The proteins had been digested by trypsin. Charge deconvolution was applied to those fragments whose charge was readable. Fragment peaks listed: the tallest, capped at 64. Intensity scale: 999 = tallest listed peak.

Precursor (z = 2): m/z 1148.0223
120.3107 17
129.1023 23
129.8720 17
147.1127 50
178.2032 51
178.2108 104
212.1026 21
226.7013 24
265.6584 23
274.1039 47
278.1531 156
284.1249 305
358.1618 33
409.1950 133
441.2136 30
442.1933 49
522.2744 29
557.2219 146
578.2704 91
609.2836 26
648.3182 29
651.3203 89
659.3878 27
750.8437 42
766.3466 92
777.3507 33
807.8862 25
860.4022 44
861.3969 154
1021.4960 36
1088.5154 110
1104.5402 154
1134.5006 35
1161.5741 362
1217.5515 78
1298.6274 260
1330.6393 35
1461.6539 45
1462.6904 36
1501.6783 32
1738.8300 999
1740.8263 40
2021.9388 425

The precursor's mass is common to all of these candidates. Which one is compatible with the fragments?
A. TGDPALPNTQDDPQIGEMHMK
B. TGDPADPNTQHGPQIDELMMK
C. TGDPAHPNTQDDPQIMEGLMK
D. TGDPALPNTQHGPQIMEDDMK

Choose B, TGDPADPNTQHGPQIDELMMK.

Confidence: confident
Peak assignments: y1 at 147.11 | y2 at 278.15 | y3 at 409.20 | y4 at 522.27 | y5 at 651.32 | y6 at 766.35 | y9 at 1104.54 | y10 at 1161.57 | y11 at 1298.63 | y15 at 1738.83 | y18 at 2021.94 | b3 at 274.10 | b5 at 442.19 | b6 at 557.22 | y1-H2O at 129.10 | y15-NH3++ at 861.40 | internal PN at 212.10 | internal DPA at 284.12 | internal IDE at 358.16 | internal PNTQH at 578.27